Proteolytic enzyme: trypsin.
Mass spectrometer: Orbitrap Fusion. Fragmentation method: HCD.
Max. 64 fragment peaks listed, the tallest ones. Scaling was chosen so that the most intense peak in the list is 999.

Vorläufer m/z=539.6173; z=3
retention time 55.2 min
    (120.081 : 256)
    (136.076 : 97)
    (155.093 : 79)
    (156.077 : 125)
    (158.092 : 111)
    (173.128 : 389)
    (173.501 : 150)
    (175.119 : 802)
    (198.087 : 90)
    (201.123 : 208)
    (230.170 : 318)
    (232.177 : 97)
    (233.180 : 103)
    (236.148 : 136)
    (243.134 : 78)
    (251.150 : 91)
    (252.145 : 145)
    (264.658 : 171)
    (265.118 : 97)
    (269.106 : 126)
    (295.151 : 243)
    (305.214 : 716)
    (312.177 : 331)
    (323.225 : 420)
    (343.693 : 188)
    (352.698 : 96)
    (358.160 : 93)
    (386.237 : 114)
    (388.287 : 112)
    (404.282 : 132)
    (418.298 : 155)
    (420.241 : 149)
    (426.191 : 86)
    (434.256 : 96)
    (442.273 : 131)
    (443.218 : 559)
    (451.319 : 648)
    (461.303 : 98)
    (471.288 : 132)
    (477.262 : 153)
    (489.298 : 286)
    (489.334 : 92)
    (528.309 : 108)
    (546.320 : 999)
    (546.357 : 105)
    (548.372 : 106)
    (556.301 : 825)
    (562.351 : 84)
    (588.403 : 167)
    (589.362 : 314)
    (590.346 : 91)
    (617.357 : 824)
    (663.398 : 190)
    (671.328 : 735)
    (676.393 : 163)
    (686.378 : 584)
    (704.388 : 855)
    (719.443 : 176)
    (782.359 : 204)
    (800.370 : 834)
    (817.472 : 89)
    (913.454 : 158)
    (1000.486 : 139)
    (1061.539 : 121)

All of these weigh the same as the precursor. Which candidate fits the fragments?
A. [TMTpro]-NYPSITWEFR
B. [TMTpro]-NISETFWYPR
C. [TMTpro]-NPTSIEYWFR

[TMTpro]-NPTSIEYWFR, listed as C.

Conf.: 95%
Peak labels: 120.081: F immonium | 136.076: Y immonium | 158.092: y1-NH3 | 175.119: y1 | 305.214: cleaved tag | 589.362: a3 | 617.357: b3 | 671.328: y4 | 676.393: a4 | 686.378: b4-H2O | 704.388: b4 | 782.359: y5-H2O | 800.370: y5 | 817.472: b5 | 913.454: y6 | 1000.486: y7
Likely co-fragmented peptide: [TMTpro]-PSGASLEDIMHR, 3+, precursor 539.62. Ions: 312.177: y2 | 443.218: y3 | 489.298: b2 | 546.320: b3 | 556.301: y4 | 1061.539: b8